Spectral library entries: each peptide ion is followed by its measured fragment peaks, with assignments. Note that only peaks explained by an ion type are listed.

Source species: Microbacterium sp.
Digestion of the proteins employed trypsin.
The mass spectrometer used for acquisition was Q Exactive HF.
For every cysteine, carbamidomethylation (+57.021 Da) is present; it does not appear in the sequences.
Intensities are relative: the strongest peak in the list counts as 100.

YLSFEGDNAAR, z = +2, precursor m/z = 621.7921
- 86.097	15% (L/I immonium)
- 120.081	7% (F immonium)
- 136.076	93% (Y immonium)
- 175.119	9% (y1)
- 201.124	2% (internal LS)
- 207.113	13% (internal SF-CO)
- 235.108	4% (internal SF)
- 249.160	83% (a2)
- 277.121	3% (internal FE)
- 277.153	26% (b2)
- 346.176	4% (b3-H2O)
- 364.187	3% (b3)
- 431.237	18% (y4)
- 603.286	32% (y6)
- 732.329	27% (y7)
- 879.397	24% (y8)
- 948.421	3% (y9-H2O)
- 966.428	100% (y9)
- 1079.516	3% (y10)
P(correct): 0.99

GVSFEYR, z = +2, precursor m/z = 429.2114
- 72.081	39% (V immonium)
- 120.081	10% (F immonium)
- 129.103	100% (a2)
- 136.076	24% (Y immonium)
- 157.097	14% (b2)
- 175.119	8% (y1)
- 338.182	13% (y2)
- 467.228	12% (y3)
- 701.324	14% (y5)
P(correct): 0.95